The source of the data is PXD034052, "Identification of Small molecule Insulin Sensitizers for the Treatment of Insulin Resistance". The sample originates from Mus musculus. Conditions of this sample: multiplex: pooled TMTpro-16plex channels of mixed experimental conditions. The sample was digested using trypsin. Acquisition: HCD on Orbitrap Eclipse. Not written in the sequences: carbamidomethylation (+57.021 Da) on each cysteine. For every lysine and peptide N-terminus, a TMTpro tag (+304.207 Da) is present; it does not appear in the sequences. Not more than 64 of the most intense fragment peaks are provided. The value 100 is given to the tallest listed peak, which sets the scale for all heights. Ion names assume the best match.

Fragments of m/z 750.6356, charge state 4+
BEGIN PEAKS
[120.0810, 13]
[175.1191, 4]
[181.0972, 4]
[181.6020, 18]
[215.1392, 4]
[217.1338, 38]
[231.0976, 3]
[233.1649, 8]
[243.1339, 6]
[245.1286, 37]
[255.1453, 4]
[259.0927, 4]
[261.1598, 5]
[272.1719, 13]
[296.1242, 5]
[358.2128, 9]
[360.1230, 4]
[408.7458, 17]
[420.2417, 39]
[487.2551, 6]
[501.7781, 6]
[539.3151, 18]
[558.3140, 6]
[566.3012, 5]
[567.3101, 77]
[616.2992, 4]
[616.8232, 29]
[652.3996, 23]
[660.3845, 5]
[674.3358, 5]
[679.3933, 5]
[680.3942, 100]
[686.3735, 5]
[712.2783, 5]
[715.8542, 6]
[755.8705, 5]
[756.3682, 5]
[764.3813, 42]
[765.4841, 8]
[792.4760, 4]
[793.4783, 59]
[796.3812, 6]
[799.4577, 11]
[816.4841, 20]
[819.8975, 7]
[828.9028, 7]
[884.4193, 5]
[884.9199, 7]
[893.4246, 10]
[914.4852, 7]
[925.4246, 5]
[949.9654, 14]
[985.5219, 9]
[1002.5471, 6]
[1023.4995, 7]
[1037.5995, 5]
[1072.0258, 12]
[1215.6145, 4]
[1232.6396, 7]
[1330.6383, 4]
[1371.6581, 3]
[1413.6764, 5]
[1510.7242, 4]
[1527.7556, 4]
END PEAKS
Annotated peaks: 175.12 = y1 +R, 272.17 = y2 +P, 816.48 = y6, 408.75 = y6^2, 1002.55 = y8 +AD, 501.78 = y8^2, 566.30 = y9^2 +E, 1232.64 = y10 +T, 616.82 = y10^2, 674.34 = y11^2 +D, 796.38 = y13^2 +PM[Oxidation], 925.42 = y15^2 +EE, 420.24 = b1 +D, 567.31 = b2 +F, 680.39 = b3 +L, 793.48 = b4 +L, 1037.60 = b6 +PF, 255.15 = y2-17, 558.31 = y4-17, 686.37 = y5-17, 799.46 = y6-17, 914.49 = y7-17, 985.52 = y8-17, 1215.61 = y10-17, 1330.64 = y11-17, 1527.76 = y13-64, 764.38 = y13-64^2, 893.42 = y15-64^2, 539.32 = a2, 652.40 = a3, 765.48 = a4, 215.14 = int(LE-28), 217.13 = int(PF-28), 231.10 = int(TE), 233.16 = int(FL-28), 243.13 = int(LE), 245.13 = int(PF), 259.09 = int(EE), 261.16 = int(FL), 358.21 = int(LPF), 360.12 = int(PM[Oxidation]D), 487.26 = int(PFLE), 616.30 = int(PFLEE), 120.08 = F immonium
Call: DFLLPFLEEPM[Oxidation]DTEADLQFRPR - confident, 99%
Monoisotopic mass: 2998.5071 Da | Mass error: +2.1 ppm | Backbone bonds with an ion: 14 of 21 | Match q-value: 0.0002 | Source protein: 26S proteasome non-ATPase regulatory subunit 3 (Psmd3, P14685) | Protein positions: 125-146 | Taxon: Mus musculus | Order not fixed by the main ion series: P5-F6, P10-M11, A15-D16, L17-R20